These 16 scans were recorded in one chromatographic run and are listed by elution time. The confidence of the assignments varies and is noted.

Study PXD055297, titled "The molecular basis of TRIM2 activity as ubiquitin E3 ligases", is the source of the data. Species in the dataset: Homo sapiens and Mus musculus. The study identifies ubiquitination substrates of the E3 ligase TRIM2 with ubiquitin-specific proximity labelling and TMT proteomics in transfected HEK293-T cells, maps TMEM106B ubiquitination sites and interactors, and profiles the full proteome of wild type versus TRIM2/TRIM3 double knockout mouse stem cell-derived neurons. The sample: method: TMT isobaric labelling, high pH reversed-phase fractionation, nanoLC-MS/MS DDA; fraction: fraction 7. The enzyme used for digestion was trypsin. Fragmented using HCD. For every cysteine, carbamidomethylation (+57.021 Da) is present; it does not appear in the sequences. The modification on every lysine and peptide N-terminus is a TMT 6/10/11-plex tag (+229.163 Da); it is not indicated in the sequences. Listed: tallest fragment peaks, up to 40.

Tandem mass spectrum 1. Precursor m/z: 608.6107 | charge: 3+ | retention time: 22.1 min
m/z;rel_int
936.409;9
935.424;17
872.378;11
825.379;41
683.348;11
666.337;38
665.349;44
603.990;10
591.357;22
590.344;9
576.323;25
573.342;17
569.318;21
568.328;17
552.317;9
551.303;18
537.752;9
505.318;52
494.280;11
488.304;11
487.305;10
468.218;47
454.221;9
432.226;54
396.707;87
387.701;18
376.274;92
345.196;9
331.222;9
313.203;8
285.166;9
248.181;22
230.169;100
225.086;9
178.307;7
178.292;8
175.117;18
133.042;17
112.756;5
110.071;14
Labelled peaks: -
Proposed peptide: unassigned

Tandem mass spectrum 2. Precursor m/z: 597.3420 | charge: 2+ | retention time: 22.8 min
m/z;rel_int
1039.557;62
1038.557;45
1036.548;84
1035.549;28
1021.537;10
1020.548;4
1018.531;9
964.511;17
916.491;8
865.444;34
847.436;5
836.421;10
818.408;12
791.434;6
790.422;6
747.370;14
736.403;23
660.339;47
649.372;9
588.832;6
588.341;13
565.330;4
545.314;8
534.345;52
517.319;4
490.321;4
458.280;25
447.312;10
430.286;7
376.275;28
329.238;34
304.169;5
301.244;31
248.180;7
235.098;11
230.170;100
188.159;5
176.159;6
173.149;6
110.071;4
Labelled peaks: -
Proposed peptide: unassigned

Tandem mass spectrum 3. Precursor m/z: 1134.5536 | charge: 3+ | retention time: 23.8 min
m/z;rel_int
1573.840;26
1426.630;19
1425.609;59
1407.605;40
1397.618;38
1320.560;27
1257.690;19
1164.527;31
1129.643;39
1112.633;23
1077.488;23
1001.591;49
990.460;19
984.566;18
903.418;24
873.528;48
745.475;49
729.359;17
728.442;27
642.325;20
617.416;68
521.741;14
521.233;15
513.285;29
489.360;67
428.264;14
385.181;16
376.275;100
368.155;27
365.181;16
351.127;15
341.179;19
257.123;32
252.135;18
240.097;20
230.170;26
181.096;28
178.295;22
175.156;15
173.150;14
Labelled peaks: -
Proposed peptide: no confident match

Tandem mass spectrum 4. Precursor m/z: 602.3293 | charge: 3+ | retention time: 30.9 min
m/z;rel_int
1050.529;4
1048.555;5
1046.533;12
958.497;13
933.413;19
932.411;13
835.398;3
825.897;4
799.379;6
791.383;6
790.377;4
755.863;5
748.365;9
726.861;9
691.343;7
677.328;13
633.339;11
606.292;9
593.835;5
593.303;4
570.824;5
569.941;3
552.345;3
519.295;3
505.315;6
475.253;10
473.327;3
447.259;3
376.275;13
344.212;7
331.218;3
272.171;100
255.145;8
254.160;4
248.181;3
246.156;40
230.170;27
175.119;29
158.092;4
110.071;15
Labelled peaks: -
Proposed peptide: no confident match

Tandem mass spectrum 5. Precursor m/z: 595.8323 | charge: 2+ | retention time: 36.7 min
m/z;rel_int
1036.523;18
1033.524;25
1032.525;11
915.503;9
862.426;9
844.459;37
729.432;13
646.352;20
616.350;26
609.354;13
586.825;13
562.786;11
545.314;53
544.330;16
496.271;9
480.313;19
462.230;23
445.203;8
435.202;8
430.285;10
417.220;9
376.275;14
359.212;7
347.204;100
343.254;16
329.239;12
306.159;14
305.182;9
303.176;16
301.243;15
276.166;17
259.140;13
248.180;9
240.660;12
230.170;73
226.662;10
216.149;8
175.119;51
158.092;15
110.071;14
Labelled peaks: -
Proposed peptide: not identified

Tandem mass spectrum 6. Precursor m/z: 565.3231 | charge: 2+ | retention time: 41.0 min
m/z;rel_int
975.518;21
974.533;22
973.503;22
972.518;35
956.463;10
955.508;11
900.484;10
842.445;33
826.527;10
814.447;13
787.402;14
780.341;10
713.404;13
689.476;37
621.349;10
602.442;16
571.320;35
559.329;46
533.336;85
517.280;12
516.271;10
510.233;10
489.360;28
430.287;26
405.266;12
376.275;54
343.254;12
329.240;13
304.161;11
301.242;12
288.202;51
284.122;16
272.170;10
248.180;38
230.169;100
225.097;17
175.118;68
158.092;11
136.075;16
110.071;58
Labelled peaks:
175.118: y1
288.202: y2
571.320: y5
787.402: y7
343.254: b1
430.287: b2
559.329: b3
713.404: b5
842.445: b6
158.092: y1-NH3
814.447: a6
284.122: internal EPG
230.169: tag ion
Proposed peptide: LSEPGELR (probable)
Elemental formula: C46[13C]4H85N12[15N]O16
Species: Mus musculus

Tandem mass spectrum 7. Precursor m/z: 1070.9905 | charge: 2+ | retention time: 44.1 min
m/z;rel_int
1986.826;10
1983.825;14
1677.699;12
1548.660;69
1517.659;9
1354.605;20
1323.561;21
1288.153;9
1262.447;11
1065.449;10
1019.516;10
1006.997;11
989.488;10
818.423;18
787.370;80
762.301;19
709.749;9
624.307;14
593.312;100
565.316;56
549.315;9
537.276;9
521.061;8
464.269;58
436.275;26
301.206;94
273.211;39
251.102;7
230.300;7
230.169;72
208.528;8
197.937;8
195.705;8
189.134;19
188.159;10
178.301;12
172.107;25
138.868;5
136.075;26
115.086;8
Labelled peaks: -
Proposed peptide: none found

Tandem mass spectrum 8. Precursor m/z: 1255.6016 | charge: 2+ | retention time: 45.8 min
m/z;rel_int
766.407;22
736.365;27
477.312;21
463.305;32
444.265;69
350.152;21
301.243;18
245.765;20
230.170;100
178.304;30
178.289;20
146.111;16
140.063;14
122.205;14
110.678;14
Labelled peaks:
463.305: y2
766.407: y5
444.265: b2
736.365: b4
301.243: a1
230.170: tag ion
Proposed peptide: VDYESQSTDTQNFSSESK (possible)

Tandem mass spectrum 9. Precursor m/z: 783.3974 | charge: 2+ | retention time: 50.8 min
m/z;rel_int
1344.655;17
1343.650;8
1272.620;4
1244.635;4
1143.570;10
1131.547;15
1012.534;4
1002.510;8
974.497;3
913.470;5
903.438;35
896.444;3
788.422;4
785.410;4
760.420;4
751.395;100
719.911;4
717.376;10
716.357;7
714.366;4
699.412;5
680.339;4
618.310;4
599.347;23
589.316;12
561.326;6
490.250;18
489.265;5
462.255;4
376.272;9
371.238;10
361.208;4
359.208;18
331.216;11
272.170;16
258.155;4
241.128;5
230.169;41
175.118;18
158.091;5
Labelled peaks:
175.118: y1
359.208: b1
490.250: b2
589.316: b3
717.376: b4
903.438: b6
1002.510: b7
1131.547: b8
1244.635: b9
158.091: y1-NH3
258.155: y2-CH4SO
371.238: y3-CH4SO
599.347: y5-CH4SO
785.410: y7-CH4SO
913.470: y8-CH4SO
1012.534: y9-CH4SO
1143.570: y10-CH4SO
331.216: a1
462.255: a2
561.326: a3
751.395: parent-CH4SO++
230.169: tag ion
Proposed peptide: EMVQADVELM[Oxidation]R (confident)
Elemental formula: C62[13C]4H113N16[15N]O22S2
Species: Mus musculus

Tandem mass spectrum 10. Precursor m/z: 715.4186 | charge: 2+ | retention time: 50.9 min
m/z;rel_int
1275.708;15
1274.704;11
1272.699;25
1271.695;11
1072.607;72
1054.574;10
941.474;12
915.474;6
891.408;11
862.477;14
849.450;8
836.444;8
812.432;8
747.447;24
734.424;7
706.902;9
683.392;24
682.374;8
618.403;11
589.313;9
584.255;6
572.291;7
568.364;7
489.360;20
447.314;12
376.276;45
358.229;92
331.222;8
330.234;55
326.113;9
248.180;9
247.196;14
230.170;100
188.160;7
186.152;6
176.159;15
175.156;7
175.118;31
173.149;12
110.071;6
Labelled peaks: -
Proposed peptide: no reliable match

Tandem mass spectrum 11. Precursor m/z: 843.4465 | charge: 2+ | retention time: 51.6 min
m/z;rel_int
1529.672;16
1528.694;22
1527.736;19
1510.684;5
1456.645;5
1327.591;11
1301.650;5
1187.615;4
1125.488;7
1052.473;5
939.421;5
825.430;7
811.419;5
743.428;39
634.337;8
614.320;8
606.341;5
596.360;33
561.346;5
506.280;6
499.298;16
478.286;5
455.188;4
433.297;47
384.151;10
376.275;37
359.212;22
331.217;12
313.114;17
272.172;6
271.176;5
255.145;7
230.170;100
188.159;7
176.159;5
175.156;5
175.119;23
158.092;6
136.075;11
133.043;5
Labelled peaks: -
Proposed peptide: not identified

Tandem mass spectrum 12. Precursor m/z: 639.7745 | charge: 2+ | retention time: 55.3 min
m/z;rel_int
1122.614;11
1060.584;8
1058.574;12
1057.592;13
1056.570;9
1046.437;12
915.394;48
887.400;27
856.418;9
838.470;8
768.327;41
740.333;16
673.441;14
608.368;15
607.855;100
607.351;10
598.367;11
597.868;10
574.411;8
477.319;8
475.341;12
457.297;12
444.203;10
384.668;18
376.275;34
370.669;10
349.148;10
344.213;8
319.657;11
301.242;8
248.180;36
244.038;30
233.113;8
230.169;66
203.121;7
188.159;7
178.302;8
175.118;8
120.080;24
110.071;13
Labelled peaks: -
Proposed peptide: no peptide assigned

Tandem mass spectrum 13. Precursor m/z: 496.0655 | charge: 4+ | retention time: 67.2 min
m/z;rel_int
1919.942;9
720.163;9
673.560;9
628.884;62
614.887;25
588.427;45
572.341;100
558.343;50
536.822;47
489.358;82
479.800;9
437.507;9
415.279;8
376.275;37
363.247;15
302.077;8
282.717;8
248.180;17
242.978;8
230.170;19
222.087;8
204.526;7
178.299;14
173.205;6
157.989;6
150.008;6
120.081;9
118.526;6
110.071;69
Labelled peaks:
376.275: y1
489.358: y2
588.427: y3
363.247: y4++
415.279: b3++
479.800: b4++
536.822: b5++
572.341: b6++
628.884: b7++
110.071: H immonium
230.170: tag ion
Proposed peptide: EKLENALHVLK (confident)
Elemental formula: C82[13C]12H160N19[15N]3O23
Species: Mus musculus

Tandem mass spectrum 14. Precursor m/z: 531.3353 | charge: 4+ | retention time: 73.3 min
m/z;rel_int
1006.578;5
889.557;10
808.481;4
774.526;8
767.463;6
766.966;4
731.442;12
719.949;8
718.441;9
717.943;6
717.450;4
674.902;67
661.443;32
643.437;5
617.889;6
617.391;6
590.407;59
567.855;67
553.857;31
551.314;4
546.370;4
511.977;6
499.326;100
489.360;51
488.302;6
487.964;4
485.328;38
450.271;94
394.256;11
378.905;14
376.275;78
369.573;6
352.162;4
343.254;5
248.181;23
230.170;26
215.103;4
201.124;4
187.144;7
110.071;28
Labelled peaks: -
Proposed peptide: none found

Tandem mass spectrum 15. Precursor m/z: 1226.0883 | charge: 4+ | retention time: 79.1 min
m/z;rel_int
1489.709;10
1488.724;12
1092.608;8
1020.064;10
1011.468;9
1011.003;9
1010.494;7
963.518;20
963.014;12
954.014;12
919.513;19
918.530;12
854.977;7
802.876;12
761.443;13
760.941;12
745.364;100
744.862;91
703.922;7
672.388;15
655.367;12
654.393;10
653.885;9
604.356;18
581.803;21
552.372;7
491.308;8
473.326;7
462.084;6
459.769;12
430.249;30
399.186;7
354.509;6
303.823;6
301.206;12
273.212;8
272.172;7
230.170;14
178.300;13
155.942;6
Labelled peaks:
272.172: y2
672.388: y5
918.530: y7
459.769: y7++
581.803: y9++
1488.724: y12
744.862: y12++
301.206: b1
430.249: b2
491.308: b5++
604.356: b7++
653.885: b8++
760.941: b10++
854.977: b12++
963.014: b14++
655.367: y5-NH3
954.014: b14-H2O++
273.212: a1
399.186: internal PVSD
552.372: internal PPK
230.170: tag ion
745.364: y12++ 13C
761.443: b10++ 13C
963.518: b14++ 13C
Proposed peptide: AEPPKPEVVDSTESIPVSDEDSDAMVDDPNDEDFVPFRPR (probable)
Elemental formula: C206[13C]8H328N50[15N]2O77S

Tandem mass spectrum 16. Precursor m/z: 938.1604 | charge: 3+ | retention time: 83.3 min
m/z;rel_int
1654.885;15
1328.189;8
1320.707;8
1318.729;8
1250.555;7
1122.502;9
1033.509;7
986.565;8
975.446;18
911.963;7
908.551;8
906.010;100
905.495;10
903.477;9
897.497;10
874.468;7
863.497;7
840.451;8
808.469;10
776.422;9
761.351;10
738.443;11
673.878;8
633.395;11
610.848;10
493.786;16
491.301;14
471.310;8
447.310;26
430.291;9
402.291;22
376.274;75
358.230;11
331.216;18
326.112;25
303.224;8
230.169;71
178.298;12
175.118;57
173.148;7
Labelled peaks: -
Proposed peptide: no confident match